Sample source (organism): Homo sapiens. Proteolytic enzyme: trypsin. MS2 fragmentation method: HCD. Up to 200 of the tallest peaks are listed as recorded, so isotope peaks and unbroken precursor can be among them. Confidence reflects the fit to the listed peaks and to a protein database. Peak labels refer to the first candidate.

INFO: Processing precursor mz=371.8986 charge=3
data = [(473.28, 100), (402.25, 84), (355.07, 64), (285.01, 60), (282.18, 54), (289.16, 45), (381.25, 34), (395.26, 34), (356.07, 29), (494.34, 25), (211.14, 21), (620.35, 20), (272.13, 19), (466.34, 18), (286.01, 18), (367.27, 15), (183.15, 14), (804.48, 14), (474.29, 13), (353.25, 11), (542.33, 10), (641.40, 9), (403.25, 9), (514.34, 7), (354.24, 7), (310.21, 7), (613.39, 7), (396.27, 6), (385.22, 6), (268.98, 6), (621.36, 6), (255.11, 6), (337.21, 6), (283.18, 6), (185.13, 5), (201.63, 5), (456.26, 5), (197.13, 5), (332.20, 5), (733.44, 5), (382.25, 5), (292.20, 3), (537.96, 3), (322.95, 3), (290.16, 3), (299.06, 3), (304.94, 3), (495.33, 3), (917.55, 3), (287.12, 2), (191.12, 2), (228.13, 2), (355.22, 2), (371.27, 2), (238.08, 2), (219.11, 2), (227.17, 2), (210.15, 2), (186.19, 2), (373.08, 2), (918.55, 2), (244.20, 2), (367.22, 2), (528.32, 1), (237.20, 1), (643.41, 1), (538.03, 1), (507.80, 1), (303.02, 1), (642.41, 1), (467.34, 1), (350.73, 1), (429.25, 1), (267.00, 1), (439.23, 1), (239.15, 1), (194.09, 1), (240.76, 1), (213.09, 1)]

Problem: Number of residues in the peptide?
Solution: Length: 10 residues.

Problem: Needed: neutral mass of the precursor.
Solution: Computed: 1112.674 Da. Method: (m/z − 1.00728) × 3.

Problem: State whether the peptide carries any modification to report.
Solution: No reportable modification.

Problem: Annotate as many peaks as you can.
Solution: 289.16 y2, 402.25 y3, 201.63 y3 2+, 473.28 y4, 620.35 y5, 733.44 y6, 367.22 y6 2+, 804.48 y7, 917.55 y8, 507.80 y9 2+, 197.13 b2, 310.21 b3, 381.25 b4, 494.34 b5, 641.40 b6, 272.13 y2-NH3, 385.22 y3-NH3, 456.26 y4-NH3, 292.20 b3-H2O, 353.25 a4, 466.34 a5, 183.15 internal PL-CO, 185.13 internal LA, 191.12 internal FA-CO, 211.14 internal PL, 219.11 internal FA, 228.13 internal LN, 282.18 internal PLA, 332.20 internal ALF, 395.26 internal PLAL, 542.33 internal PLALF, 283.18 internal PLA 13C, 290.16 y2 13C, 382.25 b4 13C, 396.27 internal PLAL 13C, 403.25 y3 13C, 467.34 a5 13C, 474.29 y4 13C, 621.36 y5 13C, 918.55 y8 13C

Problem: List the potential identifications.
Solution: VPLALFALNR
Confidence: 99%

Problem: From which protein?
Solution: Xaa-Pro dipeptidase (PEPD, P12955), residues 18 to 27.

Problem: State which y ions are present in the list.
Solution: y2, y3, y4, y5, y6, y7, y8 and y9.

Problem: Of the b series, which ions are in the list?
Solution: b2, b3, b4, b5 and b6.